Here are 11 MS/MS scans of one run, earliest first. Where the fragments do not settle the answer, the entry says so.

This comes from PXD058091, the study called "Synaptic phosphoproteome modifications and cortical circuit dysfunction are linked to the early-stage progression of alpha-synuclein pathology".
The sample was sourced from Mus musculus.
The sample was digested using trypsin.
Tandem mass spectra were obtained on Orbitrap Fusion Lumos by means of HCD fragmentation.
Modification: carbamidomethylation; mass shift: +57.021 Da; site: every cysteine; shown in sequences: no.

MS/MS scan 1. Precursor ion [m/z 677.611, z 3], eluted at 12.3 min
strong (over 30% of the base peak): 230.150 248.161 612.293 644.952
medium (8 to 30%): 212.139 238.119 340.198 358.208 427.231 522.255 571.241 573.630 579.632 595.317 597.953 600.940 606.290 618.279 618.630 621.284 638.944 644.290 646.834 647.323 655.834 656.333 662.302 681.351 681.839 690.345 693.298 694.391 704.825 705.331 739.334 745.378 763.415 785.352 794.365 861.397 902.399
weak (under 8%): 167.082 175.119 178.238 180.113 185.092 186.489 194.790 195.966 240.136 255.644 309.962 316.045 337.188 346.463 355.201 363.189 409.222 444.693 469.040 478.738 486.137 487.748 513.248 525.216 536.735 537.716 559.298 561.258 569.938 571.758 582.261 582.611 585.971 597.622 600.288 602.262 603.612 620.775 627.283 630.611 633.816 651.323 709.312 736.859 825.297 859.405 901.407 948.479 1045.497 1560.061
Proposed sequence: AGTKS(ph)PAVS(ph)PSKTS(ph)EDTK
Estimated probability: 0.65
Alternative assignments: AGTKS(ph)PAVS(ph)PSKT(ph)SEDTK, probability 0.15; AGT(ph)KSPAVS(ph)PSKTS(ph)EDTK, probability 0.10
Assigned peaks (first sequence): 248.161 y2, 644.952 precursor-H3PO4 3+, 230.150 y2-H2O, 340.198 b4-H2O, 427.231 b5-H3PO4, 662.302 y6-H3PO4, 694.391 b8-H3PO4, 693.298 b7, 705.331 y13-H3PO4 2+ isotope, 358.208 b4, 595.317 b7-H3PO4, 571.241 y10-H3PO4 2+, 704.825 y13-H3PO4 2+, 861.397 b9-H3PO4, 561.258 y5-H3PO4, 525.216 b5, 536.735 y9 2+, 627.283 b12-H2O 2+, 444.693 y7 2+, 487.748 y9-H3PO4 2+, 620.775 y11-H3PO4 2+, 363.189 y3

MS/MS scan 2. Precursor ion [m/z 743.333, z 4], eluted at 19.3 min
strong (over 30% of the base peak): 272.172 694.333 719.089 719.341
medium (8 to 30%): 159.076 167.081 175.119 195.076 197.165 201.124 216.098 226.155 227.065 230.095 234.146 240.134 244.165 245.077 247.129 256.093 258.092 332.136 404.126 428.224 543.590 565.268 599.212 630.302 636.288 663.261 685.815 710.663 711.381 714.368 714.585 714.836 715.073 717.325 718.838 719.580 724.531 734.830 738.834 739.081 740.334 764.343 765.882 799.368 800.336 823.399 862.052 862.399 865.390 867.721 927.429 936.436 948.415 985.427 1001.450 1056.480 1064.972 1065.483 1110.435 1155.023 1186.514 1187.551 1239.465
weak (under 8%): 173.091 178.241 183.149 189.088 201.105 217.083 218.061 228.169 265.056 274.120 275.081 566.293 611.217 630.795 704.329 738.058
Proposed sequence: KVLCGGEPCPEN(deam)GRSPGSVSTHHS(ph)SPR
Estimated probability: 0.75
Assigned peaks: 272.172 y2, 719.341 precursor-H3PO4 4+ 2nd isotope, 719.089 precursor-H3PO4 4+ isotope, 1065.483 y20-H3PO4 2+ isotope, 175.119 y1, 718.838 precursor-H3PO4 4+, 936.436 y18-H3PO4 2+, 404.126 CGGE internal, 985.427 y18 2+, 1064.972 y20-H3PO4 2+, 765.882 y15-H3PO4 2+, 739.081 precursor-NH3 4+, 823.399 b8-H2O, 428.224 y4-H3PO4, 663.261 y5, 543.590 y15 3+, 1186.514 y23-H3PO4 2+, 599.212 PCPEN(deam) internal, 1001.450 b9, 332.136 y5 2+, 800.336 y6, 738.834 precursor-H2O 4+, 228.169 b2, 275.081 CGG internal

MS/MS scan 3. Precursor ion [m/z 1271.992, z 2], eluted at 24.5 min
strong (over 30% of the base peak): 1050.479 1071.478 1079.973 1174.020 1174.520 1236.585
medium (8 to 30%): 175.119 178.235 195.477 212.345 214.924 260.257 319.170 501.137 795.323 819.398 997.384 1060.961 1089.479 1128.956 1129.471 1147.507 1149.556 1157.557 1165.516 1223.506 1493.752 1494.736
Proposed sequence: LDS(ph)LSAYWNVGCCMS(ph)YRGSR via the M+1 peak
Estimated probability: 0.10
Alternative assignments: LDSLS(ph)AYWNVGCCMS(ph)YRGSR via the M+1 peak, probability 0.10; LDSLSAYWNVGCCMS(ph)YRGS(ph)R via the M+1 peak, probability 0.10; LDSLSAYWNVGCCMS(ph)Y(ph)RGSR via the M+1 peak, probability 0.05
Assigned peaks (first sequence): 175.119 y1, 319.170 y3

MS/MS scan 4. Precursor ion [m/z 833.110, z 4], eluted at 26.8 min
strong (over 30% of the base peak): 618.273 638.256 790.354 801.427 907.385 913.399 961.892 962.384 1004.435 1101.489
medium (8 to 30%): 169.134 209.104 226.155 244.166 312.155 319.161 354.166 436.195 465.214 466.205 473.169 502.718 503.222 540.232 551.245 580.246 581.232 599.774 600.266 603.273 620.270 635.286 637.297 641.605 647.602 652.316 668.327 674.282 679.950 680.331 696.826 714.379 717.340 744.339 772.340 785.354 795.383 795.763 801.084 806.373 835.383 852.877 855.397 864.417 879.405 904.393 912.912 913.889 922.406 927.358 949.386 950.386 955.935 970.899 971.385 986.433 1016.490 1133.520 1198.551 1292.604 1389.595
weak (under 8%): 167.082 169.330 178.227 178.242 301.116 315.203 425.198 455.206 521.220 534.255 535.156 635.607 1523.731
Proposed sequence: HAEQN(deam)GPVDGQGDNPGSQAAEHGADTAVPSDGDK
Estimated probability: 0.85
Assigned peaks: 1004.435 y10, 618.273 y6, 638.256 b6, 581.232 b5, 209.104 b2, 466.205 b4, 950.386 b9 isotope, 949.386 b9, 986.433 y10-H2O, 635.286 y13 2+, 600.266 y6-H2O, 319.161 y3, 637.297 y20 3+, 717.340 y7, 312.155 PVD internal, 301.116 QN(deam)G internal, 521.220 y5

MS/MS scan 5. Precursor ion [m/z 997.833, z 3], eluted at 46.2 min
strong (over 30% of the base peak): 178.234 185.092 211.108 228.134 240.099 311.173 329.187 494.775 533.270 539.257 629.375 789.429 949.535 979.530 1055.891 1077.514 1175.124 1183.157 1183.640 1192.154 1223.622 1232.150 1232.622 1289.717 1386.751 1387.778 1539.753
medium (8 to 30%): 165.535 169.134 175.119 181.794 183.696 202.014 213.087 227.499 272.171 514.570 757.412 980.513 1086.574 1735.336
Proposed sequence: VQTTPPPTIQGQKVGSLT(ph)PPSS(ph)PKTQR via the M+1 peak
Estimated probability: 0.55
Alternative assignments: VQTTPPPTIQGQKVGS(ph)LTPPSS(ph)PKTQR via the M+1 peak, probability 0.20; VQTTPPPTIQGQKVGSLT(ph)PPS(ph)SPKTQR via the M+1 peak, probability 0.10
Assigned peaks (first sequence): 228.134 b2, 979.530 y9-H3PO4, 1077.514 y9, 629.375 y5, 539.257 y9 2+, 1232.622 y22 2+, 211.108 b2-NH3, 329.187 b3, 1232.150 y23-H3PO4 2+, 311.173 b3-H2O, 185.092 PS internal, 1223.622 y22-H2O 2+, 1086.574 y20-H3PO4 2+, 175.119 y1

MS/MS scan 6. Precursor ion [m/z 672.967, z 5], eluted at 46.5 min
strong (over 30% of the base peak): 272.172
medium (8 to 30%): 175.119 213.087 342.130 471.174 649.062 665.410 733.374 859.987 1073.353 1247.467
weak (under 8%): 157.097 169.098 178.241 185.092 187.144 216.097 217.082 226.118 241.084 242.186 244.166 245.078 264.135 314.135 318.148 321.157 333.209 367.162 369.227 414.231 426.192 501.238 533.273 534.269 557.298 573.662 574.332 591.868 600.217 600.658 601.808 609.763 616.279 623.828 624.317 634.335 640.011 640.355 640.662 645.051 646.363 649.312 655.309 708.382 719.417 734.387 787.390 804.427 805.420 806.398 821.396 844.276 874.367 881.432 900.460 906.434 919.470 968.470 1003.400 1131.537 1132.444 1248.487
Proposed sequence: IKPASS(ph)PPSQSASPVKPPSPGTPALHVPAKPPR
Estimated probability: 0.35
Alternative assignments: IKPASSPPSQSAS(ph)PVKPPSPGTPALHVPAKPPR, probability 0.25; IKPAS(ph)SPPSQSASPVKPPSPGTPALHVPAKPPR, probability 0.10; IKPASSPPSQS(ph)ASPVKPPSPGTPALHVPAKPPR, probability 0.05
Assigned peaks (first sequence): 272.172 y2, 665.410 y6, 859.987 y17 2+, 175.119 y1, 719.417 y14 2+, 333.209 y6 2+, 591.868 y11 2+, 573.662 y17 3+, 242.186 b2, 369.227 y3

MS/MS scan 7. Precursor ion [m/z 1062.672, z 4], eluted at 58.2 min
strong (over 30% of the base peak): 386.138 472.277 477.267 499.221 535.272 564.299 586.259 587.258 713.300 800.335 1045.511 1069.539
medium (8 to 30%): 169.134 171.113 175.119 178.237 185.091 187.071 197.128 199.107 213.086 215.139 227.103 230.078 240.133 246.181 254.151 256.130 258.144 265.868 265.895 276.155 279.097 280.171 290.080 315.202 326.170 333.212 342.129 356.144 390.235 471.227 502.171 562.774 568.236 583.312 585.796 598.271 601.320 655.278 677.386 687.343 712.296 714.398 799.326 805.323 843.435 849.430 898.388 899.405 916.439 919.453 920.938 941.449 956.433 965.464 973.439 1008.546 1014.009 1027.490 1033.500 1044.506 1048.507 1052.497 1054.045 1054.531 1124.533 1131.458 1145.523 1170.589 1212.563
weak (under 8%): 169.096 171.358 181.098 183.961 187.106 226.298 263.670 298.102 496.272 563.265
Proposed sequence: no reliable match

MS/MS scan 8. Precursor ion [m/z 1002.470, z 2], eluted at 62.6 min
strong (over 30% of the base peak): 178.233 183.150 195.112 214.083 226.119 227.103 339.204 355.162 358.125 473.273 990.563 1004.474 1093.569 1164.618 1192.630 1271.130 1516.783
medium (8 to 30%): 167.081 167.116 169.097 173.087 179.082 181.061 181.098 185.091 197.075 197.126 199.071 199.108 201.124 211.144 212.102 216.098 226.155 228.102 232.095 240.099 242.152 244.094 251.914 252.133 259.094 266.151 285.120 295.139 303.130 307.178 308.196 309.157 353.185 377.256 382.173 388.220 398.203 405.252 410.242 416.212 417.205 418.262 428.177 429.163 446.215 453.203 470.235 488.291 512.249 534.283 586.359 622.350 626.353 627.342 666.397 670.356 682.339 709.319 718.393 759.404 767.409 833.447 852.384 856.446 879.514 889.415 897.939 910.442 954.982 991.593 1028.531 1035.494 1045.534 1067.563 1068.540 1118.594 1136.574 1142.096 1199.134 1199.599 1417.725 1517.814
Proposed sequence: unassigned

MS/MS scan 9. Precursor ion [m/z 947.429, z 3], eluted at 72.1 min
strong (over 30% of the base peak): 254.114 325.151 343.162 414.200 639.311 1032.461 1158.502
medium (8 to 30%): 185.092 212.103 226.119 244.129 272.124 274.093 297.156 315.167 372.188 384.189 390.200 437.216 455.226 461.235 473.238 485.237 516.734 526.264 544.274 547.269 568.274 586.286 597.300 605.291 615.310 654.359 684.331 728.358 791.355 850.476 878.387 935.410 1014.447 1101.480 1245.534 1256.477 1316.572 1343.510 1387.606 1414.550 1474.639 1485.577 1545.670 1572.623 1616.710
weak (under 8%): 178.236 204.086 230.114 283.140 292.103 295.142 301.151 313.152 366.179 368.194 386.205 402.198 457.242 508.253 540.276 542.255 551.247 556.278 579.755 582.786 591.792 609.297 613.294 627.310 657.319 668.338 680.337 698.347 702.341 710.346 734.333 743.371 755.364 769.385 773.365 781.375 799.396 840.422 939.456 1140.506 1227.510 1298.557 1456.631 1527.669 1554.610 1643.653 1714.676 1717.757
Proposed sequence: no confident match

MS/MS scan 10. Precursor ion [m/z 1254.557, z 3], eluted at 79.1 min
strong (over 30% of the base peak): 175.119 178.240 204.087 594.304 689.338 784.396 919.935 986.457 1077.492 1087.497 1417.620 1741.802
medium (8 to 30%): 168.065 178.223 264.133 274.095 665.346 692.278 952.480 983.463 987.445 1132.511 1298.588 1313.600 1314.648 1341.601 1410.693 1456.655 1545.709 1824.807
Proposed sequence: RPYTGNPQYTYNNWSPPVQS(ph)NETSN(deam)GYFLER via the M+1 peak
Estimated probability: 0.90
Assigned peaks: 784.396 y6, 689.338 b6, 175.119 y1, 986.457 y8, 1087.497 y9, 1077.492 b9, 1132.511 b19 2+, 1824.807 b15-H2O, 1341.601 b11

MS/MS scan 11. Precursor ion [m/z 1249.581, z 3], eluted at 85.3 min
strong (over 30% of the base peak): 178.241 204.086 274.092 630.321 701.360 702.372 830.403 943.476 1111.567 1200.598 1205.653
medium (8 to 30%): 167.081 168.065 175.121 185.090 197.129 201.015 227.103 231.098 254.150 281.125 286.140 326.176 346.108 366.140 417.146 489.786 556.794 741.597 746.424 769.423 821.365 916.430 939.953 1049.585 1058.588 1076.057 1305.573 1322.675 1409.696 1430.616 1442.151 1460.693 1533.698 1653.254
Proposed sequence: GFPELALGTQDAGSEGAADDVAPS(ph)SPNPALEAPTQER via the M+1 peak
Estimated probability: 0.40
Alternative assignments: GFPELALGTQDAGS(ph)EGAADDVAPSSPNPALEAPTQER via the M+1 peak, probability 0.25; GFPELALGTQDAGSEGAADDVAPSS(ph)PNPALEAPTQER via the M+1 peak, probability 0.20
Assigned peaks (first sequence): 630.321 y5, 1111.567 y10, 701.360 y6, 830.403 y7, 943.476 y8, 1200.598 b12, 1322.675 y12, 1430.616 y28 2+, 1409.696 y13, 175.121 y1, 286.140 DVA internal